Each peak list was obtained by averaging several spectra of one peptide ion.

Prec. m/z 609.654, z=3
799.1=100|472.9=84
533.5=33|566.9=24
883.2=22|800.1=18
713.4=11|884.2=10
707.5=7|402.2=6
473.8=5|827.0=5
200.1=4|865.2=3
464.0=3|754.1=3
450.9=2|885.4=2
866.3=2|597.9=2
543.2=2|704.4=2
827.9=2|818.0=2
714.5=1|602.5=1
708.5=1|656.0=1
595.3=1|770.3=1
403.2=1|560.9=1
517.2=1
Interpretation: EGARPISGDTGLRDVQR
Confidence in the match: 0.90
Formula: C74H127N27O27 | Monoisotopic mass: 1825.9395 Da | Intensity explained: 48%
Ion assignments: {"402.2": "y3 +VQR", "472.9": "y8++", "707.5": "y13++", "566.9": "y16+++ +GAR", "883.2": "b9", "713.4": "b14++", "827.0": "b16++ +VQ", "464.0": "y8-H2O++", "754.1": "b15-H2O++", "403.2": "y3 iso1", "884.2": "b9 iso1"}

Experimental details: Organism of origin: Escherichia coli. Peptide fragmentation: CID. Expect fragment mass errors of up to 0.5 m/z.